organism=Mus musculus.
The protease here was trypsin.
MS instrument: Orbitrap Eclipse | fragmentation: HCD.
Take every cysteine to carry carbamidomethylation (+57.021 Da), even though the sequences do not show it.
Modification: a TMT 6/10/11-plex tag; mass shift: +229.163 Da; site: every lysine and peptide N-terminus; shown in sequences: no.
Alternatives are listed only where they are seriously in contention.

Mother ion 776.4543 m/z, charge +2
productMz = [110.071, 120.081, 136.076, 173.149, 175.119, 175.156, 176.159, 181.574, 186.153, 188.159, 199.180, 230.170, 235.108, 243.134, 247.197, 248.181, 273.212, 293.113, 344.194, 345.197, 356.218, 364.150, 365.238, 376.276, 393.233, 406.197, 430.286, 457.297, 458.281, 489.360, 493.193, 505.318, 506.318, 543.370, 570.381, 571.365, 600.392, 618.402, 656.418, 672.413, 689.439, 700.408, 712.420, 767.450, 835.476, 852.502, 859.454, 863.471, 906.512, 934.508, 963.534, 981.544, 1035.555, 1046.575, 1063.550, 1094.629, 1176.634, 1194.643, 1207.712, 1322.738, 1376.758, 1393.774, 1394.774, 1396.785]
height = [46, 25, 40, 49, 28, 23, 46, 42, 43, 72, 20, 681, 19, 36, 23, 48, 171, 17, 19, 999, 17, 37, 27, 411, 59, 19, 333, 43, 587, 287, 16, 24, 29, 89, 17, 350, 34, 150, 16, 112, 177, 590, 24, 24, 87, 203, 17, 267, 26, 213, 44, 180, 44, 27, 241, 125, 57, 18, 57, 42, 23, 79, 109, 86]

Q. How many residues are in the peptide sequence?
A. The peptide is 9 residues long.

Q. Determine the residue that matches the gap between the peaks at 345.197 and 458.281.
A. The gap is 113.084, which matches leucine or isoleucine (L/I), residue mass 113.084.

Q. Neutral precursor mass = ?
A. First m/z − 1.00728, then × 2: 1550.894 Da.

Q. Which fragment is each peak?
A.
imm. Y: 136.076
whole tag: 230.170
internal-YA: 235.108
internal-IE: 243.134
internal-EY: 293.113
b1: 345.197
internal-IIE: 356.218
internal-EYA: 364.150
y1: 376.276
internal-IEY: 406.197
a2: 430.286
b2: 458.281
y2: 489.360
internal-EYAE: 493.193
a3: 543.370
b3: 571.365
y3-H2O: 600.392
y3: 618.402
y4-NH3: 672.413
y4: 689.439
b4: 700.408
parent-H2O^2+: 767.450
y5-NH3: 835.476
y5: 852.502
b5: 863.471
a6: 906.512
b6: 934.508
y6-H2O: 963.534
y6: 981.544
a7: 1035.555
b7: 1063.550
y7: 1094.629
b8: 1176.634
y8: 1207.712

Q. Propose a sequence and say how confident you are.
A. DIIEYAELK
Certainty: 99%

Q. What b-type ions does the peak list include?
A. b1, b2, b3, b4, b5, b6, b7 and b8.

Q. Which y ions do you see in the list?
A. y1, y2, y3, y4, y5, y6, y7 and y8.